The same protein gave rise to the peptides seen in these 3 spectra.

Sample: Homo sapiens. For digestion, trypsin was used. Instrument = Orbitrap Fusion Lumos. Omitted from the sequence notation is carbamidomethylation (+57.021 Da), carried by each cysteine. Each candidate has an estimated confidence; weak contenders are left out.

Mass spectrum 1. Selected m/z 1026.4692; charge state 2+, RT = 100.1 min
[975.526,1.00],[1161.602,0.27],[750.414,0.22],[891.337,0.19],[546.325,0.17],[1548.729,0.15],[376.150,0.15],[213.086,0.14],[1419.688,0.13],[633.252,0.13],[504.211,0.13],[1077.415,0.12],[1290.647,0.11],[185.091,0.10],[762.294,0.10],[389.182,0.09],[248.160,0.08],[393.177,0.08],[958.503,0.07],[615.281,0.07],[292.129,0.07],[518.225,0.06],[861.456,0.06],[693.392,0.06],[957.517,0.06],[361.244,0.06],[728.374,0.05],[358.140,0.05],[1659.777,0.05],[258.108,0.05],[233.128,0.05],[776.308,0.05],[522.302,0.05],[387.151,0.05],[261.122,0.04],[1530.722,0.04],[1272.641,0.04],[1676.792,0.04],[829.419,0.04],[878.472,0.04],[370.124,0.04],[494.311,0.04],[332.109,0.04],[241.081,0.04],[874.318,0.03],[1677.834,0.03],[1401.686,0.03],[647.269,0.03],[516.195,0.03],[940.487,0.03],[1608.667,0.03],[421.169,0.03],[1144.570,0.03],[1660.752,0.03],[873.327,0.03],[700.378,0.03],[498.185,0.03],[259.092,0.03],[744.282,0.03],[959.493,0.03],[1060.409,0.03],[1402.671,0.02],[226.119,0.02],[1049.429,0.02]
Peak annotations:
- 185.091: a2+
- 213.086: b2+
- 226.119: int PQ
- 233.128: int PY-CO
- 241.081: int EE-H2O
- 248.160: y2+
- 258.108: int QE
- 259.092: int EE
- 261.122: int PY
- 292.129: int YQ
- 358.140: b3-H2O+
- 361.244: y3+
- 376.150: b3+
- 387.151: int QEE
- 389.182: int PYQ
- 421.169: int YQE
- 504.211: b4+
- 516.195: int QEEE
- 518.225: int PYQE
- 546.325: y5+
- 633.252: b5+
- 647.269: int PYQEE
- 693.392: y6+
- 744.282: b6-H2O+
- 750.414: y7+
- 762.294: b6+
- 776.308: int PYQEEE
- 873.327: b7-H2O+
- 874.318: b7-NH3+
- 878.472: y8+
- 891.337: b7+
- 957.517: y9-H2O+
- 958.503: y9-NH3+
- 975.526: y9+
- 1077.415: b8+
- 1144.570: y10-NH3+
- 1161.602: y10+
- 1272.641: y11-H2O+
- 1290.647: y11+
- 1401.686: y12-H2O+
- 1402.671: y12-NH3+
- 1419.688: y12+
- 1530.722: y13-H2O+
- 1548.729: y13+
- 1659.777: y14-NH3+
- 1676.792: y14+
Ranked matches:
1) DPYQEEEWPQGFGQLTK	very high

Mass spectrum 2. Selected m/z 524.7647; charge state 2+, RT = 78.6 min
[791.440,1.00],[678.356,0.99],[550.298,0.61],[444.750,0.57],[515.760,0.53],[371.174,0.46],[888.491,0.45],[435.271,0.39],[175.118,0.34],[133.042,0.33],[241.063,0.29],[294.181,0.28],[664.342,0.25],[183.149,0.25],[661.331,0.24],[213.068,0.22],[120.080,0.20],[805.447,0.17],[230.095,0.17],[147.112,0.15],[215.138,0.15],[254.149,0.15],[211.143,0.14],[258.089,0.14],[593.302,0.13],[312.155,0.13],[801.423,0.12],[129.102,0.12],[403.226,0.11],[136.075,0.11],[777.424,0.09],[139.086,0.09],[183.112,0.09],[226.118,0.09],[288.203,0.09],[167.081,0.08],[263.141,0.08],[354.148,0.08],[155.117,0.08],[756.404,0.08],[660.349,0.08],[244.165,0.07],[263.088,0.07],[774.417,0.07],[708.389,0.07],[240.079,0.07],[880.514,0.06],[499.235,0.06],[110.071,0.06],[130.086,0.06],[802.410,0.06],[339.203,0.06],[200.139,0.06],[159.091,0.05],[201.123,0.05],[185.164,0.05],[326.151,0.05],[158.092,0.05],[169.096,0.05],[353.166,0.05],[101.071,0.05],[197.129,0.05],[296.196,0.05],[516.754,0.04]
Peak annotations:
- 101.071: imm. Q
- 120.080: imm. F
- 133.042: a1+
- 158.092: y1-NH3+
- 175.118: y1+
- 183.149: int PL-CO
- 211.143: int PL
- 230.095: a2+
- 240.079: b2-H2O+
- 258.089: b2+
- 288.203: y2+
- 339.203: int PLQ
- 353.166: b3-H2O+
- 371.174: b3+
- 435.271: y3+
- 444.750: y7++
- 499.235: b4+
- 515.760: precursor-H2O++
- 550.298: y4+
- 660.349: y5-H2O+
- 661.331: y5-NH3+
- 678.356: y5+
- 774.417: y6-NH3+
- 791.440: y6+
- 888.491: y7+
Ranked matches:
1) CPLQDFLR	very high

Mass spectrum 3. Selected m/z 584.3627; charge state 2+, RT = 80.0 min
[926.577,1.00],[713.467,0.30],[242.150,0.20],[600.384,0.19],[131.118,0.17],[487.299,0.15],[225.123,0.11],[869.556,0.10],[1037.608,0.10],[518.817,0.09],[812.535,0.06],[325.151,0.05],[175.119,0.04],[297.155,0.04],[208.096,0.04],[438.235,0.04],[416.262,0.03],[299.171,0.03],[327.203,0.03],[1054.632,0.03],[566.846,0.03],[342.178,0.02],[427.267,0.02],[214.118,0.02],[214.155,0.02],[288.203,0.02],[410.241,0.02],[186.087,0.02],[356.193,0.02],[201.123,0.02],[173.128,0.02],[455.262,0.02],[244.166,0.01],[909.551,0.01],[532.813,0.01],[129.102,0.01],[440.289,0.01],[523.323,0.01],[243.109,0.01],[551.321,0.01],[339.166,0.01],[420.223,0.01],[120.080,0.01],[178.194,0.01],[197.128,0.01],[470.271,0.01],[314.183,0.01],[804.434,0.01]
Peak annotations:
- 175.119: y1+
- 186.087: int QG
- 214.118: int GGV
- 214.155: a2+
- 225.123: b2-NH3+
- 242.150: b2+
- 243.109: int QGG
- 288.203: y2+
- 299.171: b3+
- 327.203: int GGVL
- 339.166: b4-NH3+
- 342.178: int QGGV
- 356.193: b4+
- 416.262: y3+
- 427.267: a5+
- 438.235: b5-NH3+
- 455.262: b5+
- 470.271: y4-NH3+
- 487.299: y4+
- 551.321: b6-NH3+
- 600.384: y5+
- 713.467: y6+
- 812.535: y7+
- 869.556: y8+
- 909.551: y9-NH3+
- 926.577: y9+
- 1037.608: y10-NH3+
- 1054.632: y10+
Ranked matches:
1) LQGGVLLAQIR	very high

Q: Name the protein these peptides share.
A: Lysosomal acid phosphatase (ACP2, P11117).

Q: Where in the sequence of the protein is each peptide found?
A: DPYQEEEWPQGFGQLTK (54-70), LQGGVLLAQIR (255-265), CPLQDFLR (349-356).

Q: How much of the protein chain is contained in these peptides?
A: The sequence coverage is 36 of 423 residues, equal to 9%.